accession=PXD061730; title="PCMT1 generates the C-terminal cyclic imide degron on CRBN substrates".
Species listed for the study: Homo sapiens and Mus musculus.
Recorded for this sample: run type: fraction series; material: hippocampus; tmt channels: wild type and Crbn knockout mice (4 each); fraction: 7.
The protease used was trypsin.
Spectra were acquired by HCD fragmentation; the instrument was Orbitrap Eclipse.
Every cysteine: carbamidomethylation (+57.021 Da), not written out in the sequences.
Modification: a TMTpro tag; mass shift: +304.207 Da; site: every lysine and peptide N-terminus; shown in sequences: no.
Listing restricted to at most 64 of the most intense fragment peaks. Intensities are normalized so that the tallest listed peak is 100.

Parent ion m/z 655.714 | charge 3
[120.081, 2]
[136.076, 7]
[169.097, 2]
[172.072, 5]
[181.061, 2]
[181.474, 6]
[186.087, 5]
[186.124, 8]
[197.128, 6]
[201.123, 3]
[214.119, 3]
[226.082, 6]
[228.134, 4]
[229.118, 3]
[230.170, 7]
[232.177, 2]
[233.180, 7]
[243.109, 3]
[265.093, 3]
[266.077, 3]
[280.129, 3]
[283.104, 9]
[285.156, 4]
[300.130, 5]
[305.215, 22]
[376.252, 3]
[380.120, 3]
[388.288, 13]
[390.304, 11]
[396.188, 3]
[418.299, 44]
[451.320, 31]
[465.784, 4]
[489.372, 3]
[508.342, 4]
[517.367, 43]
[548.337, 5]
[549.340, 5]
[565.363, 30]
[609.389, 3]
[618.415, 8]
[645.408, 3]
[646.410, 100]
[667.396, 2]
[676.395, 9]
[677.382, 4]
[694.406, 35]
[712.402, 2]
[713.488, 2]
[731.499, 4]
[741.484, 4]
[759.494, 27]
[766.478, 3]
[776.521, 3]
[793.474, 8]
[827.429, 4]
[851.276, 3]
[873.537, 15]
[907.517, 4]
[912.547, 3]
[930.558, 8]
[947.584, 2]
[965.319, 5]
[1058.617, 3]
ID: LVEINGQNVENK - 99%
Elemental formula: C73[13C]14H147N19[15N]4O27 | Monoisotopic mass: 1964.1188 Da | Matched intensity: 78% | Bond coverage: 11 of 11 | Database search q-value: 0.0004 | Protein's organism: Mus musculus | Neutral mass: 1964.120 Da
Peak identities: 172.072 int(NG), 186.087 int(GQ), 186.124 int(NV-CO), 201.123 int(VE-CO), 214.119 int(NV), 228.134 int(IN), 229.118 int(VE), 243.109 int(QN), 285.156 int(ING), 300.130 int(NGQ), 305.215 cleaved tag, 390.304 a1, 418.299 b1, 451.320 y1, 489.372 a2, 517.367 b2, 548.337 y2-NH3, 565.363 y2, 618.415 a3, 646.410 b3, 676.395 y3-H2O, 677.382 y3-NH3, 694.406 y3, 731.499 a4, 741.484 b4-H2O, 759.494 b4, 793.474 y4, 873.537 b5, 907.517 y5, 912.547 b6-H2O, 930.558 b6, 1058.617 b7